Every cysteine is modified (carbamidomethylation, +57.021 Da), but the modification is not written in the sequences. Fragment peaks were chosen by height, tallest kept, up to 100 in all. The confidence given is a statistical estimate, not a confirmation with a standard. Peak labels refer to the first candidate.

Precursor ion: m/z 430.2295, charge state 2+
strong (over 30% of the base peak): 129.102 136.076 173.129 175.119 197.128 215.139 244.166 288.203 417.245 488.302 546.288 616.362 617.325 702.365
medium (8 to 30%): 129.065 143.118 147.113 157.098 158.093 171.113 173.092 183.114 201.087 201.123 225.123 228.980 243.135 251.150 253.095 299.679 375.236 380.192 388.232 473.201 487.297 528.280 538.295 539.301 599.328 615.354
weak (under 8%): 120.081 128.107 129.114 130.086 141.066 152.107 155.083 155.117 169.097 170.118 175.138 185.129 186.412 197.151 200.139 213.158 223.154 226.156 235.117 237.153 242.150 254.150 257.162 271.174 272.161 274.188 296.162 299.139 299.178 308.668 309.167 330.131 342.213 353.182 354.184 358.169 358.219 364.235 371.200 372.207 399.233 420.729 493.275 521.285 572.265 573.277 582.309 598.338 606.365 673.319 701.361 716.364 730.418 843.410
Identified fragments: y5+ 617.325, a2+ 215.139, y1+ 175.119, y4+ 546.288, y2+ 288.203, y3+ 417.245, b2-H2O+ 225.123, y4-H2O+ 528.280, b2+ 243.135, y1-NH3+ 158.093, internal AEE 330.131, R immonium 129.114, b3-H2O+ 296.162, y5++ 309.167, y2-NH3+ 271.174, y3-H2O+ 399.233
Assignment: ELAEEIR (confidence 98%)
Modified residues: none
Chemical formula: C36H62N10O14
Calculated mass: 858.4447 Da
Backbone bonds with an ion: 5 of 6
Neutral mass: 858.444 Da
Order not shown by the fragments: E1-L2

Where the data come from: Conditions of this sample: organism: Metallosphaera javensis; material: whole cells; treatment: none (host monoculture). Digestion of the proteins employed trypsin. Spectra from Orbitrap Exploris 480, fragmentation method HCD.